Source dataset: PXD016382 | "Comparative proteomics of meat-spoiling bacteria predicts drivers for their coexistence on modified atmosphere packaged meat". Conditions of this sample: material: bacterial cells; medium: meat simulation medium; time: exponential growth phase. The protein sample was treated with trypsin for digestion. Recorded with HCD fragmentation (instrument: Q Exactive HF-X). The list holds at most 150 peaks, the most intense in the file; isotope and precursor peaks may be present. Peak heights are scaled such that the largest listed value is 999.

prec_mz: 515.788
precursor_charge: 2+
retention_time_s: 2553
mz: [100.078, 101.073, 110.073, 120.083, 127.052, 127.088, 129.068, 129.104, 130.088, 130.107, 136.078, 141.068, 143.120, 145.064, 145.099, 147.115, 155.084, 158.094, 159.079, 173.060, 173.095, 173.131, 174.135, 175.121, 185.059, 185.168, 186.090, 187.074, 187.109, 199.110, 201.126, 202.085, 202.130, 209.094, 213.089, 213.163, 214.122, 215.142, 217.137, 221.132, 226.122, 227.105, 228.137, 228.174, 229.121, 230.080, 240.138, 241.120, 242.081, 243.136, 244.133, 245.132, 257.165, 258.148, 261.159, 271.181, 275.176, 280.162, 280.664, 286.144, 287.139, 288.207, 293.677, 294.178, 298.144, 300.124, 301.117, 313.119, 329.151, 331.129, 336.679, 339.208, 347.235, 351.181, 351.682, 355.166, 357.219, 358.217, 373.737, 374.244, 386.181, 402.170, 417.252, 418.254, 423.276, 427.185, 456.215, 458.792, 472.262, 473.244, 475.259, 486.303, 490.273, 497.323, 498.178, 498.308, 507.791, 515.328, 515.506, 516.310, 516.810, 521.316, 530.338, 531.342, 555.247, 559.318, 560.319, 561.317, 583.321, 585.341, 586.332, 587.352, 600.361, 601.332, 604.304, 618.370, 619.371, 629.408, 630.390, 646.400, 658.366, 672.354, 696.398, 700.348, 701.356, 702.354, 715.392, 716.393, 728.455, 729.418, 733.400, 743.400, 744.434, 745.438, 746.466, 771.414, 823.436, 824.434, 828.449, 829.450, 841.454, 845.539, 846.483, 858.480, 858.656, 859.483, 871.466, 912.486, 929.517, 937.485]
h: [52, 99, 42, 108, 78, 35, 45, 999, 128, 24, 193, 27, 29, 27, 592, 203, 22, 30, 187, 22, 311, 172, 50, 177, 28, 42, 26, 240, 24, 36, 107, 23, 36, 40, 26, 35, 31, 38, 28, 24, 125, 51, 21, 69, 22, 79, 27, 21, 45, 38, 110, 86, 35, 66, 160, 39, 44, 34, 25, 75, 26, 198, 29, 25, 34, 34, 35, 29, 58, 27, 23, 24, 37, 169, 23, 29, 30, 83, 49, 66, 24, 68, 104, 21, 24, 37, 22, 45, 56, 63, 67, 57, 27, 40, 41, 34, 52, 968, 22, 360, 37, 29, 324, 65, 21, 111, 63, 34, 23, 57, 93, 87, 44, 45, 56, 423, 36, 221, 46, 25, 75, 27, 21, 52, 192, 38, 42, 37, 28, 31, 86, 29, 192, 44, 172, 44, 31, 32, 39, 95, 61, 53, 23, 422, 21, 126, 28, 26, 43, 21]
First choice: TANDVLEIR, 0.99
Mods: none
Elemental formula: C43H75N13O16
Explained intensity: 25%
Species: Brochothrix thermosphacta
Precursor neutral mass: 1029.561 Da
Explained peaks:
145.10: a(2)
155.08: b(2)-H2O
158.09: y(1)-NH3
173.10: b(2)
175.12: y(1)
271.18: y(2)-NH3
287.14: b(3)
288.21: y(2)
301.12: int(AND)
329.15: int(NDV)
402.17: b(4)
417.25: y(3)
418.25: y(3) isotope
530.34: y(4)
531.34: y(4) isotope
629.41: y(5)
744.43: y(6)
745.44: y(6) isotope
841.45: y(7)-NH3
858.48: y(7)
859.48: y(7) isotope
912.49: y(8)-NH3
929.52: y(8)